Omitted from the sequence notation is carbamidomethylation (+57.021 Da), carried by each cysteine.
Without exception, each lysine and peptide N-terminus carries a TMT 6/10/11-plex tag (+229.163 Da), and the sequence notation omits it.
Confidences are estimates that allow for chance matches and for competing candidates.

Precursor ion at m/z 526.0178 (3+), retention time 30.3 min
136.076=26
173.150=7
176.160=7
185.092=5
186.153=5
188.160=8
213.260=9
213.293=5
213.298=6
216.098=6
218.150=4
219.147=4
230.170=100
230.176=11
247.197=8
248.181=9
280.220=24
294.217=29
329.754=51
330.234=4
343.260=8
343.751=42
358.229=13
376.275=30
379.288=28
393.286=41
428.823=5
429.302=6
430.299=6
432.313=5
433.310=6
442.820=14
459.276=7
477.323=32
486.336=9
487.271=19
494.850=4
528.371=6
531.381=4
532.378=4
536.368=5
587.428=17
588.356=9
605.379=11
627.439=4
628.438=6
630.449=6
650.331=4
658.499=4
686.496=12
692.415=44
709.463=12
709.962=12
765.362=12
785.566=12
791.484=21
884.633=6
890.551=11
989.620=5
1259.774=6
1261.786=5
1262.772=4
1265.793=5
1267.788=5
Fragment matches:
376.275 y1 +K
477.323 y2 +T
605.379 y3 +Q
692.415 y4 +S
791.484 y5 +V
890.551 y6 +V
989.620 y7 +V
587.428 b1 +K
294.217 b1 2+
686.496 b2 +V
343.751 b2 2+
785.566 b3 +V
393.286 b3 2+
884.633 b4 +V
442.820 b4 2+
486.336 b5 2+ +S
588.356 y3-NH3
658.499 a2
216.098 SQ internal
230.170 tag ion
Suggested sequence: KVVVSQTK
Confidence: secure, 99%
Modified residues: only the fixed ones | Theoretical neutral mass: 1575.0328 Da | Mass error: -0.8 ppm | Matched intensity: 53% | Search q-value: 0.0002 | Protein: Nucleolin (Ncl, P09405) | Location: 63-70

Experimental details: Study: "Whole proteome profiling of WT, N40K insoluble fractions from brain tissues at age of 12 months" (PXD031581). Sample origin: Mus musculus. Recorded for this sample: run type: fraction series; material: hippocampus; time: 12 months of age; extract: RIPA-insoluble fraction (8 M urea, 2% SDS); tmt mix: wild type and N40K transgenic; fraction: 33. The enzyme used for digestion was trypsin. The instrument was Q Exactive HF, and the fragmentation method was HCD.